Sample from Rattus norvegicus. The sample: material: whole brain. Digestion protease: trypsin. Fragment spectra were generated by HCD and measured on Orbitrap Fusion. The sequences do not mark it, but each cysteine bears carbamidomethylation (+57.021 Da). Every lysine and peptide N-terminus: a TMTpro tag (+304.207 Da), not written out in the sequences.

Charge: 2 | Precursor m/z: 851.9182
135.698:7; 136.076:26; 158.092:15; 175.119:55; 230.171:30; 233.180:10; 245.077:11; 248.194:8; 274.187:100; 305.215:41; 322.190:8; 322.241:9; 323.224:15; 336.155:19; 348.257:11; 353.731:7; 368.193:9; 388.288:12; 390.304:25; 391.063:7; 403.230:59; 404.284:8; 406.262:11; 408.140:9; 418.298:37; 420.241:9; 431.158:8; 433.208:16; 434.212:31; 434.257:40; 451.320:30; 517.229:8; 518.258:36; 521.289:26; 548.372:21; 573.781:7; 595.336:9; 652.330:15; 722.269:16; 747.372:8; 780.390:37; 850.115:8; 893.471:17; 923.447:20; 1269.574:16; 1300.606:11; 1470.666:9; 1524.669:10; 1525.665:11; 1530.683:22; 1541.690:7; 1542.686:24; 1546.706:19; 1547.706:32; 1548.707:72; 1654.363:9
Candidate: ESMQLYEDEVR [99%]
Formula: C66[13C]7H116N16[15N]2O26S; Calculated mass: 1701.8204 Da; Backbone bonds with an ion: 9 of 10; From protein: Synemin (Synm, G3V9G5); Location: 197-207
Peak labels: 274.19 y2 | 403.23 y3 | 175.12 y1 | 305.22 intact tag | 434.26 b1 | 780.39 b4 | 518.26 y4 | 136.08 immonium Y | 521.29 b2 | 923.45 y7 | 893.47 b5 | 1269.57 y10 | 158.09 y1-NH3 | 652.33 b3 | 406.26 a1 | 245.08 ED internal | 1300.61 b8 | 408.14 YED internal